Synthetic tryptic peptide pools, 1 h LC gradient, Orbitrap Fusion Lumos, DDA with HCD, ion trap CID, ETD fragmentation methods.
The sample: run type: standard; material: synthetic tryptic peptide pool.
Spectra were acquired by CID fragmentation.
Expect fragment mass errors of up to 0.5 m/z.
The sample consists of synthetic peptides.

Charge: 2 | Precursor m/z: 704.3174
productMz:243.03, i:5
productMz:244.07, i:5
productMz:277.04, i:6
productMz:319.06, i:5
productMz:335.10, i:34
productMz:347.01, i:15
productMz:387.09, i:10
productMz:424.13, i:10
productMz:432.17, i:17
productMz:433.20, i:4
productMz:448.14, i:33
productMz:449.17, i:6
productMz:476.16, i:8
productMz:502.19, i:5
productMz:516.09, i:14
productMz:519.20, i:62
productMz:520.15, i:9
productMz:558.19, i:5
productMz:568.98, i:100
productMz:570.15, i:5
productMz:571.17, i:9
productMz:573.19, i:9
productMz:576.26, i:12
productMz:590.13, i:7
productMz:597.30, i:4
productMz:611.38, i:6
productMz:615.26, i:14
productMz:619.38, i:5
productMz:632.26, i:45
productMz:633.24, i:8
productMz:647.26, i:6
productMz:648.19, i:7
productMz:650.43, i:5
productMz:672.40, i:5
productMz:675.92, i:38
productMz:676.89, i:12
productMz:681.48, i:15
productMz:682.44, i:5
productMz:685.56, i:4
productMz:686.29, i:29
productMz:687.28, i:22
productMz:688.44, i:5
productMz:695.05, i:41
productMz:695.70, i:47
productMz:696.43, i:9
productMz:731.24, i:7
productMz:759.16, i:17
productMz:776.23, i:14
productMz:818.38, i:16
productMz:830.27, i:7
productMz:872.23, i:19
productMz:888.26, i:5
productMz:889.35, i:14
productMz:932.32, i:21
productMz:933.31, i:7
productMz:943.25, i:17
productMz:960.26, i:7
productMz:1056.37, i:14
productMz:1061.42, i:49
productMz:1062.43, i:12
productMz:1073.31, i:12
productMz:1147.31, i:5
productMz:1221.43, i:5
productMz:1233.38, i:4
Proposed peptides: {"C[Carbamidomethyl]WENWLAIC[Carbamidomethyl]R": "99%"}
Modified residues: carbamidomethylation on C1 and carbamidomethylation on C9; Formula: C62H90N18O16S2; Share of listed intensity explained: 53%; Cleavages seen: 8 of 9; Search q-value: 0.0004; Neutral mass: 1406.620 Da; Order not shown by the fragments: C1-W2
Ions assigned: 319.06 [a(2)] | 335.10 [y(2)] | 347.01 [b(2)] | 448.14 [y(3) or a(3)] | 476.16 [b(3)] | 502.19 [y(4)-NH3] | 519.20 [y(4)] | 520.15 [y(4) isotope] | 573.19 [b(4)-NH3] | 590.13 [b(4)] | 615.26 [y(5)-NH3 or y(9)-H2O 2+] | 632.26 [y(5)] | 633.24 [y(5) isotope] | 695.70 [prec-H2O 2+] | 759.16 [b(5)-NH3] | 776.23 [b(5)] | 818.38 [y(6)] | 872.23 [b(6)-NH3] | 889.35 [b(6)] | 932.32 [y(7)] | 933.31 [y(7) isotope] | 943.25 [b(7)-NH3] | 960.26 [b(7)] | 1056.37 [b(8)-NH3] | 1061.42 [y(8)] | 1062.43 [y(8) isotope] | 1073.31 [b(8)] | 1233.38 [b(9)]